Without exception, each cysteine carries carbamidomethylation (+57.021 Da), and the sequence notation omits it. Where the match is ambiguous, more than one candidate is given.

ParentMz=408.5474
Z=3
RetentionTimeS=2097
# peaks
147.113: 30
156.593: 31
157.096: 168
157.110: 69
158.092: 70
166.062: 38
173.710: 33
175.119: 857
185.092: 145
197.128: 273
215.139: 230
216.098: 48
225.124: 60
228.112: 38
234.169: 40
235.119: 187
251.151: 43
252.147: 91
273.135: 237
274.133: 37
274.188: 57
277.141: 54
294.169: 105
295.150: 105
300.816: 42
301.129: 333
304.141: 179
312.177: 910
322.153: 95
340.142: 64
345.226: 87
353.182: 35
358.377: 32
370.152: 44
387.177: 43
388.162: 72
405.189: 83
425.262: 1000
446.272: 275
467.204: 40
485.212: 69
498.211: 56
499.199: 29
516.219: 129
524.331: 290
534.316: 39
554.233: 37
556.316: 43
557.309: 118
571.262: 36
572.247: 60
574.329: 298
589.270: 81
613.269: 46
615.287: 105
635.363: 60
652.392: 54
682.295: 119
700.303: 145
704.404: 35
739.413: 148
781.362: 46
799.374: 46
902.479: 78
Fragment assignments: 175.119 is y1 +R, 312.177 is y2 +H, 156.593 is y2^2+, 425.262 is y3 +I, 524.331 is y4 +V, 652.392 is y5 +Q, 739.413 is y6 +S, 902.479 is y7 +Y, 185.092 is b2 +SP, 322.153 is b3 +H, 485.212 is b4 +Y, 572.247 is b5 +S, 700.303 is b6 +Q, 799.374 is b7 +V, 157.110 is y1-H2O, 158.092 is y1-NH3, 294.169 is y2-H2O, 295.150 is y2-NH3, 635.363 is y5-NH3, 304.141 is b3-H2O, 467.204 is b4-H2O, 554.233 is b5-H2O, 682.295 is b6-H2O, 781.362 is b7-H2O, 157.096 is a2, 216.098 is internal SQ, 235.119 is internal PH, 251.151 is internal IH, 273.135 is internal HY-CO, 301.129 is internal HY, 370.152 is internal HYS-H2O, 388.162 is internal HYS, 516.219 is internal HYSQ, 613.269 is internal PHYSQ
First choice: SPHYSQVIHR - 0.99
Mods: none
Calculated monoisotopic mass: 1222.6207 Da
Intensity explained: 71%
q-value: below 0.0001
From protein: Methanethiol oxidase (Selenbp1, Q8VIF7)
Protein positions: 53-62
Residues whose order the peaks leave open: S1-P2

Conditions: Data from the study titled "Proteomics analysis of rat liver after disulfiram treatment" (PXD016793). Sample species: Rattus norvegicus. Sample conditions: strain: Sprague-Dawley; material: liver; treatment: none (standard diet alone); dose: 0 mg/kg body weight; medium: standard diet; time: 12 weeks. Digestion of the proteins employed trypsin. Data were collected with HCD fragmentation on Q Exactive.